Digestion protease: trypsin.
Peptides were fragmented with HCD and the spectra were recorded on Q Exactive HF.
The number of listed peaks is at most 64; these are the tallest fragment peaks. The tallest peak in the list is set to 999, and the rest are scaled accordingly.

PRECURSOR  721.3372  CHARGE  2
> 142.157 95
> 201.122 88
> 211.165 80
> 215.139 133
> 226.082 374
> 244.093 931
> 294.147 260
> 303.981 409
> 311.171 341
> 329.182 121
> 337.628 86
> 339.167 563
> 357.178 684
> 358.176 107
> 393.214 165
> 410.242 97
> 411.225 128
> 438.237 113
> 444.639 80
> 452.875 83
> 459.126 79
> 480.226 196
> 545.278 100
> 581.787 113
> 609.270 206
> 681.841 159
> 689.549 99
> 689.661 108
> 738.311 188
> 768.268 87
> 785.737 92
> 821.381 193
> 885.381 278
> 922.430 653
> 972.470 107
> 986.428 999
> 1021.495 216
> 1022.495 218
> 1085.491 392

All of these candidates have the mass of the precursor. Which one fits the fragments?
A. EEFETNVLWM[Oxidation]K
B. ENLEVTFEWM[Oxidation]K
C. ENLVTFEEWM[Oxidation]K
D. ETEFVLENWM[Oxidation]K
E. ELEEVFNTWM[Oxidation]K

ENLVTFEEWM[Oxidation]K, choice C.

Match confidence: 99%
Matched peaks: 986.428 (y7) | 244.093 (b2) | 357.178 (b3) | 922.430 (y7-CH4SO) | 339.167 (b3-H2O) | 1085.491 (y8) | 226.082 (b2-H2O) | 885.381 (y6) | 294.147 (y2) | 1022.495 (y8-CH4SO 13C) | 1021.495 (y8-CH4SO) | 609.270 (y4) | 480.226 (y3) | 821.381 (y6-CH4SO) | 738.311 (y5) | 329.182 (a3) | 438.237 (b4-H2O) | 201.122 (internal VT)